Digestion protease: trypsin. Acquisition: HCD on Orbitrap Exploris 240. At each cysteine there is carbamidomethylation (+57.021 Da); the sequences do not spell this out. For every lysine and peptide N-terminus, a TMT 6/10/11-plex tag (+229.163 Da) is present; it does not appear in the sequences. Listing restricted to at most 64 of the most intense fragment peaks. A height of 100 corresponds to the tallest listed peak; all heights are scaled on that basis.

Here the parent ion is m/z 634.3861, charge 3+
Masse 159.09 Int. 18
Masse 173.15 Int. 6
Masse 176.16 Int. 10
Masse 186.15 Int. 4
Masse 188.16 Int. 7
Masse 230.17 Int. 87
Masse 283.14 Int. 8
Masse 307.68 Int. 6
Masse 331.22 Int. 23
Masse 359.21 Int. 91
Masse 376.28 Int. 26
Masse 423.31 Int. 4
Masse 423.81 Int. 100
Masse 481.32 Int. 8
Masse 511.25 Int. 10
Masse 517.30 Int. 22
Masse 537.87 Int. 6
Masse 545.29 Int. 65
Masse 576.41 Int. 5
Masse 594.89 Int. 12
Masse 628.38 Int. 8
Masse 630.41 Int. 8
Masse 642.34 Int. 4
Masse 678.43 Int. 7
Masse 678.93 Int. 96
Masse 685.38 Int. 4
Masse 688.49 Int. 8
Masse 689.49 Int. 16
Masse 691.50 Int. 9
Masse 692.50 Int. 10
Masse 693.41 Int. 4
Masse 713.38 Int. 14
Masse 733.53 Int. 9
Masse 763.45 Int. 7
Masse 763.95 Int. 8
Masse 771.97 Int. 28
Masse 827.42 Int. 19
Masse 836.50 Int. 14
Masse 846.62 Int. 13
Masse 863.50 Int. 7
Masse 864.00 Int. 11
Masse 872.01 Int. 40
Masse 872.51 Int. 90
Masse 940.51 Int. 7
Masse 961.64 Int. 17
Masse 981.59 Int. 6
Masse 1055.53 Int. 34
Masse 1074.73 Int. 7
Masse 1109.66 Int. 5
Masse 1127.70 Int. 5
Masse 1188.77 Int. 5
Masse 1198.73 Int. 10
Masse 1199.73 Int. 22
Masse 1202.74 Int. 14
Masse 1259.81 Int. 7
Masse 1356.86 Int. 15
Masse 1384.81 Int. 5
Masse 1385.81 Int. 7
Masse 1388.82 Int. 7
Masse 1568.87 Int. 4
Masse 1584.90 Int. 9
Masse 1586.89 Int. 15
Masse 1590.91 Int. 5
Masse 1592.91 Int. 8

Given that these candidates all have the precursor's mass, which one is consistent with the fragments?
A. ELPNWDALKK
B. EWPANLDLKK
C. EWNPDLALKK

Choose B, EWPANLDLKK. In terms of matched b and y ions, the counts are 8 for A, 22 for B and 11 for C.

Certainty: secure, 99%
Marked peaks:
* 159.09 = imm(W)
* 230.17 = tag ion
* 283.14 = internal-PAN
* 331.22 = a1+
* 359.21 = b1+
* 376.28 = y1+
* 423.81 = y3++
* 481.32 = y4++
* 511.25 = internal-PANLD
* 517.30 = a2+
* 537.87 = y5++
* 545.29 = b2+
* 594.89 = y6++
* 628.38 = p-H2O+++
* 630.41 = y7++
* 642.34 = b3+
* 678.93 = y8++
* 685.38 = a4+
* 713.38 = b4+
* 733.53 = y2+
* 771.97 = y9++
* 827.42 = b5+
* 846.62 = y3+
* 940.51 = b6+
* 961.64 = y4+
* 1055.53 = b7+
* 1074.73 = y5+
* 1188.77 = y6+
* 1259.81 = y7+
* 1356.86 = y8+